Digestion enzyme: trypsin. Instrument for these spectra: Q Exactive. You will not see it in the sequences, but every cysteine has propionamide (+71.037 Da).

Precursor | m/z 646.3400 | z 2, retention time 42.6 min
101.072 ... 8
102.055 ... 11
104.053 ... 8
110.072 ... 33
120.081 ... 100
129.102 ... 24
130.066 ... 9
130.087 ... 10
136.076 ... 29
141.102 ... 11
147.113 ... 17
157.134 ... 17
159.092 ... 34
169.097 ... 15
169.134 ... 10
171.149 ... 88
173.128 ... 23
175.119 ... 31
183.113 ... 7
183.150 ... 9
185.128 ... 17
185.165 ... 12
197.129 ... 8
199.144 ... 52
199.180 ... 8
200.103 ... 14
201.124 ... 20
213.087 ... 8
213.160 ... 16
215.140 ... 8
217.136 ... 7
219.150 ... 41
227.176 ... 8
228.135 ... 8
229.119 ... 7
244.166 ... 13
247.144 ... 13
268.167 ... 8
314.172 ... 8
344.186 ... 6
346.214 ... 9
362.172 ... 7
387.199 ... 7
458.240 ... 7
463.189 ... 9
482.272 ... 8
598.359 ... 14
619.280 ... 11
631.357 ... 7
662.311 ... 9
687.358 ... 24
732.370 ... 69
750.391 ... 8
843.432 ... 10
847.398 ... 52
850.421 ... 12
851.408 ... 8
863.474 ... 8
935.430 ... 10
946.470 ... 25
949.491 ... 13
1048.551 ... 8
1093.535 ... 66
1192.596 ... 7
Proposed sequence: VVFVDLRPDTM, 99%
Calculated mass: 1290.6642 Da
Error: +1.0 ppm
Intensity explained: 51%
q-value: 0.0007
Order not fixed by the main ion series: P8-M11
Fragment assignments:
101.072 ... 8 <unassigned>
102.055 ... 11 <unassigned>
104.053 ... 8 <immonium M>
110.072 ... 33 <unassigned>
120.081 ... 100 <immonium F>
129.102 ... 24 <unassigned>
130.066 ... 9 <unassigned>
130.087 ... 10 <unassigned>
136.076 ... 29 <unassigned>
141.102 ... 11 <unassigned>
147.113 ... 17 <unassigned>
157.134 ... 17 <unassigned>
159.092 ... 34 <unassigned>
169.097 ... 15 <unassigned>
169.134 ... 10 <unassigned>
171.149 ... 88 <a2>
173.128 ... 23 <unassigned>
175.119 ... 31 <unassigned>
183.113 ... 7 <unassigned>
183.150 ... 9 <unassigned>
185.128 ... 17 <unassigned>
185.165 ... 12 <unassigned>
197.129 ... 8 <unassigned>
199.144 ... 52 <b2>
199.180 ... 8 <unassigned>
200.103 ... 14 <unassigned>
201.124 ... 20 <int(DL-CO)>
213.087 ... 8 <int(PD)>
213.160 ... 16 <unassigned>
215.140 ... 8 <unassigned>
217.136 ... 7 <unassigned>
219.150 ... 41 <int(VF-CO)>
227.176 ... 8 <unassigned>
228.135 ... 8 <unassigned>
229.119 ... 7 <int(DL)>
244.166 ... 13 <unassigned>
247.144 ... 13 <int(VF)>
268.167 ... 8 <unassigned>
314.172 ... 8 <unassigned>
344.186 ... 6 <unassigned>
346.214 ... 9 <b3>
362.172 ... 7 <int(FVD)>
387.199 ... 7 <unassigned>
458.240 ... 7 <unassigned>
463.189 ... 9 <y4>
482.272 ... 8 <int(DLRP)>
598.359 ... 14 <unassigned>
619.280 ... 11 <y5>
631.357 ... 7 <unassigned>
662.311 ... 9 <unassigned>
687.358 ... 24 <unassigned>
732.370 ... 69 <y6>
750.391 ... 8 <unassigned>
843.432 ... 10 <unassigned>
847.398 ... 52 <y7>
850.421 ... 12 <unassigned>
851.408 ... 8 <unassigned>
863.474 ... 8 <unassigned>
935.430 ... 10 <unassigned>
946.470 ... 25 <y8>
949.491 ... 13 <unassigned>
1048.551 ... 8 <unassigned>
1093.535 ... 66 <y9>
1192.596 ... 7 <y10>